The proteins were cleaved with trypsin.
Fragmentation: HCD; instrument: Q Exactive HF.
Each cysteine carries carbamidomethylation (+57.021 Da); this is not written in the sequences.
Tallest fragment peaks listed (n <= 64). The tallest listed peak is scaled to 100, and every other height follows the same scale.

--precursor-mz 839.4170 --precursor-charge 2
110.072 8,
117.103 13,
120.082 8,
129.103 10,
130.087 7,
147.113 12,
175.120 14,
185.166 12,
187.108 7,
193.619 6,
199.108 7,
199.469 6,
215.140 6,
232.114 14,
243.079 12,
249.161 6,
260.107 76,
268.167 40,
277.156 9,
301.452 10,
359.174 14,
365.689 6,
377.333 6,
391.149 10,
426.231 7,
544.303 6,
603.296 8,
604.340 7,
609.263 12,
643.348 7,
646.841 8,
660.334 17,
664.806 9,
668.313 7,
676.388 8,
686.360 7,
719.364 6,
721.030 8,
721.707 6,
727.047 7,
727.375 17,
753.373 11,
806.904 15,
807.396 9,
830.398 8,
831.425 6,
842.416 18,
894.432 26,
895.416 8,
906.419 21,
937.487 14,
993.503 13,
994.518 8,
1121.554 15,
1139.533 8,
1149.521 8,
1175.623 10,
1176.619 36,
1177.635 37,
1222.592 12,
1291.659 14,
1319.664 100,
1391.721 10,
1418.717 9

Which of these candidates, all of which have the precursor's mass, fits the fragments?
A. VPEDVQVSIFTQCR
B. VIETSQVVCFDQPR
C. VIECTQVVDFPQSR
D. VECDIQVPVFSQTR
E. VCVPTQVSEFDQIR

Select E (VCVPTQVSEFDQIR). How many b and y ions does each candidate match? 2 for A, 1 for B, 3 for C, 1 for D and 11 for E.

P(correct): 0.99
Marked peaks:
m/z 120.082: imm F
m/z 175.120: y1
m/z 232.114: a2
m/z 260.107: b2
m/z 359.174: b3
m/z 603.296: y10-NH3 2+
m/z 660.334: y11 2+
m/z 668.313: b6-NH3
m/z 807.396: y6
m/z 830.398: precursor-H2O 2+
m/z 894.432: y7
m/z 993.503: y8
m/z 1121.554: y9
m/z 1222.592: y10
m/z 1319.664: y11
m/z 1418.717: y12